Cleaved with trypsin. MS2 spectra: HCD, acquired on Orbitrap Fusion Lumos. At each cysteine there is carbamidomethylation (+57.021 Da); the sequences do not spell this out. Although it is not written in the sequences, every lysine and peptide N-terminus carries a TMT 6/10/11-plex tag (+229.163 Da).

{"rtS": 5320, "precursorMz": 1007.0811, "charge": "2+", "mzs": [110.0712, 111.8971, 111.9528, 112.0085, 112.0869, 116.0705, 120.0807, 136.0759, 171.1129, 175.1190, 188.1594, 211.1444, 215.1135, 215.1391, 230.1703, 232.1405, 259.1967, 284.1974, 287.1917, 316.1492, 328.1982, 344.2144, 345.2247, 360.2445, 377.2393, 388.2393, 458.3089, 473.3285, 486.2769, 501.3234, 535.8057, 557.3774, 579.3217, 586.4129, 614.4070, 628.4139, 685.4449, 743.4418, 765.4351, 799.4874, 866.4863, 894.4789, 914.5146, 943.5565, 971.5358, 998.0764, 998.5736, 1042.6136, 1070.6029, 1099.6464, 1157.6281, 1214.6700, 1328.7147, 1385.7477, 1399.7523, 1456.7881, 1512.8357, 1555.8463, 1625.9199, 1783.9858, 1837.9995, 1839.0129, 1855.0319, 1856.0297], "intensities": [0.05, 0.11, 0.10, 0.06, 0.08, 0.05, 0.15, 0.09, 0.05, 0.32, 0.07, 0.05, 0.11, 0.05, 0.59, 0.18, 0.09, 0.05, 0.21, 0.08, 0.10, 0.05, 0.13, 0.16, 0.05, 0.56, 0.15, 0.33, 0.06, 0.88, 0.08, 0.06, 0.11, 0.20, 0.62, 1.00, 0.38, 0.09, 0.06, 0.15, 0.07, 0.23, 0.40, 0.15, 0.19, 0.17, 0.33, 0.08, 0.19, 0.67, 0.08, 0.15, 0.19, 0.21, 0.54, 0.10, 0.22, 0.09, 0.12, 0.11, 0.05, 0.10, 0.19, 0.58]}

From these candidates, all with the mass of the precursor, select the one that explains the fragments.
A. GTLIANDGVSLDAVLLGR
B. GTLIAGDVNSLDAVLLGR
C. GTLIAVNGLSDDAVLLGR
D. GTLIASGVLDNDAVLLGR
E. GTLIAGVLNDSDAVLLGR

Candidate A, GTLIANDGVSLDAVLLGR.

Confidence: firm
Fragment ions: y1 = 175.1190, y2 = 232.1405, y3 = 345.2247, y4 = 458.3089, y5 = 557.3774, y6 = 628.4139, y7 = 743.4418, y9 = 943.5565, y11 = 1099.6464, y12 = 1214.6700, y13 = 1328.7147, y14 = 1399.7523, y15 = 1512.8357, y16 = 1625.9199, b1 = 287.1917, b2 = 388.2393, b3 = 501.3234, b4 = 614.4070, b5 = 685.4449, b6 = 799.4874, b7 = 914.5146, b8 = 971.5358, b9 = 1070.6029, b10 = 1157.6281, b12 = 1385.7477, b13 = 1456.7881, b14 = 1555.8463, y2-NH3 = 215.1135, y3-NH3 = 328.1982, a1 = 259.1967, a2 = 360.2445, a3 = 473.3285, a4 = 586.4129, a9 = 1042.6136, parent-H2O²⁺ = 998.0764, parent-NH3²⁺ = 998.5736, int(AV) = 171.1129, int(TL) = 215.1391, int(AVL) = 284.1974, int(SLD) = 316.1492, R-NH3 immonium = 112.0869, tag ion = 230.1703